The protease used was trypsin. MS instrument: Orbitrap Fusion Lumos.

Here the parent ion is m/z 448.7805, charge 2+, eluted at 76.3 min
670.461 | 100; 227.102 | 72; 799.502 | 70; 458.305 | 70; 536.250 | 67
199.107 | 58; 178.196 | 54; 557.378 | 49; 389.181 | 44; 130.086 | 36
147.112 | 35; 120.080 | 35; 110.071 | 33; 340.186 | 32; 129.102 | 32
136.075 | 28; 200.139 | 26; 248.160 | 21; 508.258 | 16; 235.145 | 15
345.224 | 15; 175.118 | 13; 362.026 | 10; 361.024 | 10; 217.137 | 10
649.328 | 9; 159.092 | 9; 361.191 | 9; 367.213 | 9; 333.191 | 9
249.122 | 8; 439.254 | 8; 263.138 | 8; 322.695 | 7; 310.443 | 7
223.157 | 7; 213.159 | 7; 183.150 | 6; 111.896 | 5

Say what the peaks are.
175.118,y1 +R
345.224,y3 +LG
458.305,y4 +L
557.378,y5 +V
670.461,y6 +L
799.502,y7 +E
227.102,b2 +PE
340.186,b3 +L
439.254,b4 +V
199.107,a2
213.159,int. LV

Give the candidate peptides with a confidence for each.
PELVLLGR
Confidence in the match: 99%
Alternatives: none